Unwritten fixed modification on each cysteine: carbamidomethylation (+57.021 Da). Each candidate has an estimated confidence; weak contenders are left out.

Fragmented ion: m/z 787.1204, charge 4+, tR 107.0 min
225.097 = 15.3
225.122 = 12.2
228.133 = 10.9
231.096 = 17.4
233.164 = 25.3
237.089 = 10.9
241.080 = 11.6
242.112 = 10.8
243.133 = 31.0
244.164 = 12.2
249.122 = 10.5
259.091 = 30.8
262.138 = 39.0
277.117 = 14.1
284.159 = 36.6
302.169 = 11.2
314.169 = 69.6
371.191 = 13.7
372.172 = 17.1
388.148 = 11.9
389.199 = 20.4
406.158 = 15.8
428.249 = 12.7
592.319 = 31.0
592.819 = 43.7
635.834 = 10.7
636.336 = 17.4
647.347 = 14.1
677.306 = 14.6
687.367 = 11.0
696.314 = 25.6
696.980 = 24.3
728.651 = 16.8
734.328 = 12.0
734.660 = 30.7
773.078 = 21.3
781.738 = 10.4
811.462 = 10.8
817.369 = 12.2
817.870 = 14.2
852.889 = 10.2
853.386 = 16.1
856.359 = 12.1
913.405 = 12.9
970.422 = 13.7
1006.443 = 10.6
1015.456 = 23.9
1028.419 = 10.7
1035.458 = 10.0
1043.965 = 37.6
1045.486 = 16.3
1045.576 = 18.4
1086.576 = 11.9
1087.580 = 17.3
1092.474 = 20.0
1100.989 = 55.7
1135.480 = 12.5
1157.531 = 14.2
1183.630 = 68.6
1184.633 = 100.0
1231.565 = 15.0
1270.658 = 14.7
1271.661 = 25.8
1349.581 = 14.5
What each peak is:
262.138  y2
314.169  b3
372.172  int(ELE)
388.148  int(EEF-H2O)
406.158  int(EEF)
677.306  y17³⁺
696.314  y18³⁺
734.328  y19³⁺
734.660  y19³⁺ isotope
817.369  y13²⁺
817.870  y13²⁺ isotope
852.889  y14²⁺
853.386  y14²⁺ isotope
856.359  y6
1006.443  y17-H2O²⁺
1015.456  y17²⁺
1035.458  y18-NH3²⁺
1043.965  y18²⁺
1092.474  y19-NH3²⁺
1100.989  y19²⁺
1157.531  y20²⁺
Proposed peptide: LAELEEFINGPNNAHIQQVGDRCYDDK
Confidence in the match: high
Lower-ranked matches: -
Mods: only the fixed ones; Elemental formula: C134H205N39O47S; Calculated mass: 3144.4571 Da; Precursor error: -1.5 ppm; Backbone bonds with an ion: 9 of 26; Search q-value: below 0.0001; Species: Sparus aurata
Probably mixed in: TSLSPGSGVVTYYLK (2+), giving b3 302.169, b4 389.199, y5 687.367, y10 1086.576, y11 1183.630, y12 1270.658

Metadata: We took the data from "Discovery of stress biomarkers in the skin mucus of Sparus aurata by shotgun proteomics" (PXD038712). Organism: Sparus aurata. Proteins were subjected to digestion with trypsin. MS instrument: Q Exactive.